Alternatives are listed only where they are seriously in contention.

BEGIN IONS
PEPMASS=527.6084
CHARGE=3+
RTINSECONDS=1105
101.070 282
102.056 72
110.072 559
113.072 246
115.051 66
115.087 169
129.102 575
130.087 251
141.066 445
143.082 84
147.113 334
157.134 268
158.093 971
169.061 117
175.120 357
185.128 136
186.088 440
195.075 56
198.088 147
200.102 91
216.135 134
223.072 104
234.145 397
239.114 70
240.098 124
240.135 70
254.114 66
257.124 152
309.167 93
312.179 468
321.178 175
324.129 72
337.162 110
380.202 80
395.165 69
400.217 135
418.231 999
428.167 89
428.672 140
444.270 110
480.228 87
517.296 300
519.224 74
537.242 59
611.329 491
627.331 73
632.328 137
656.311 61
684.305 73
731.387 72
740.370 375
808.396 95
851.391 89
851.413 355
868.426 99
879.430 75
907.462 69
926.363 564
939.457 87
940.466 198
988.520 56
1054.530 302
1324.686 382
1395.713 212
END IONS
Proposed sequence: NAAAAGHEKVDVPSSK
Est. probability: 0.99
Intensity explained: 53% | Bond coverage: 11 of 15 | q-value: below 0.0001 | Protein match: Small ribosomal subunit protein uS8 (rpsH, A0AA87NW18) | Precursor neutral mass: 1579.803 Da
Peaks accounted for: 147.113 y(1)+, 234.145 y(2)+, 321.178 y(3)+, 418.231 y(4)+, 517.296 y(5)+, 632.328 y(6)+, 731.387 y(7)+, 988.520 y(9)+, 627.331 y(12)++, 1324.686 y(13)+, 1395.713 y(14)+, 186.088 b(2)+, 257.124 b(3)+, 129.102 y(1)-H2O+, 130.087 y(1)-NH3+, 216.135 y(2)-H2O+, 400.217 y(4)-H2O+, 169.061 b(2)-NH3+, 239.114 b(3)-H2O+, 240.098 b(3)-NH3+, 158.093 a(2)+, 115.087 int. AA-CO, 143.082 int. AA, 200.102 int. AAG, 324.129 int. GHE, 337.162 int. AAGH, 395.165 int. AGHE, 102.056 immonium E, 110.072 immonium H

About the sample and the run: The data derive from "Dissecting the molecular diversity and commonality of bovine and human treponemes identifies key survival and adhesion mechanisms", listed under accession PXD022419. The sample: material: cell pellet. The proteins had been digested by trypsin. What were the spectra measured on? Q Exactive.